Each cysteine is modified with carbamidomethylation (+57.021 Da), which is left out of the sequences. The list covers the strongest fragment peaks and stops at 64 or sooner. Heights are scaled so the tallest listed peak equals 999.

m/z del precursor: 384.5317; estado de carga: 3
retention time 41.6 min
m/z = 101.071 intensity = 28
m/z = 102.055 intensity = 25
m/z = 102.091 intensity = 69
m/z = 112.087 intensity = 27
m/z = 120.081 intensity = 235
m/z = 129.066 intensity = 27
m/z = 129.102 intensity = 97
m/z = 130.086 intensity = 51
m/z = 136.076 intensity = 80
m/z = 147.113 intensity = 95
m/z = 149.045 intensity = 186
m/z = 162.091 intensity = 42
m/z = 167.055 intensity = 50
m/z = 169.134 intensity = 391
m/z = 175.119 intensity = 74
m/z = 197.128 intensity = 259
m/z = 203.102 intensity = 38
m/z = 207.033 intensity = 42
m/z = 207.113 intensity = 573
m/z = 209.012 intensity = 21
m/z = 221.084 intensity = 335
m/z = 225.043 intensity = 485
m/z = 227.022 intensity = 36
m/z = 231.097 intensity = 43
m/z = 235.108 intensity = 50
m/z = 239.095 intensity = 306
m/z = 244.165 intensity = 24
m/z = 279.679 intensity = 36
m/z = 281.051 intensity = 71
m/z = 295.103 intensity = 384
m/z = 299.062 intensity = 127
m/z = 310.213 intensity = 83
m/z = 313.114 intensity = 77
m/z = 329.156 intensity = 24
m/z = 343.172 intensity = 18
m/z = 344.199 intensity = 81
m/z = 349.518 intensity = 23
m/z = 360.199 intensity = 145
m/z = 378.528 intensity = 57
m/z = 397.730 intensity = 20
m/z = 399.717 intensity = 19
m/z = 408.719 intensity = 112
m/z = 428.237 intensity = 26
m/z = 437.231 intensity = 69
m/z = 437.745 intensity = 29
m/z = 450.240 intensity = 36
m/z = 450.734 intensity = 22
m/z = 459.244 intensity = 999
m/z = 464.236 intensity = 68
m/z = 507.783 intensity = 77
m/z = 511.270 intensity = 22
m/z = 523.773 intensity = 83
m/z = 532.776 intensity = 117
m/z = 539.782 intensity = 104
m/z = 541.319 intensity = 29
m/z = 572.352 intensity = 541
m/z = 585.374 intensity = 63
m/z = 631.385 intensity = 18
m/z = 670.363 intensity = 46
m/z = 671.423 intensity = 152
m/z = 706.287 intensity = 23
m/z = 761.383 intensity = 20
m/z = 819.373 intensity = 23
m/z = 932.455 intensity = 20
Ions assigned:
459.244 y7^2+
207.113 a2
120.081 F immonium
532.776 y8^2+
408.719 y6^2+
523.773 y8-H2O^2+
344.199 y5^2+
175.119 y1
378.528 prec-H2O^3+
235.108 b2
670.363 y5-NH3
450.240 y7-H2O^2+
279.679 y4^2+
541.319 y4-NH3
112.087 R-NH3 immonium
428.237 y3-NH3
102.055 E immonium
450.734 y7-NH3^2+
399.717 y6-H2O^2+
Matches:
- SFTEELNRR, probability 0.99
Calculated mass: 1150.5731 Da; Mass error: +0.2 ppm; Explained intensity: 35%; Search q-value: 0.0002

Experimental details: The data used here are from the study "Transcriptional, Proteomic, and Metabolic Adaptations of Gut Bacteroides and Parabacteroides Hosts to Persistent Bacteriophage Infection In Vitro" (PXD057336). Protein cleavage by trypsin. Data were collected with HCD fragmentation on Orbitrap Exploris 480.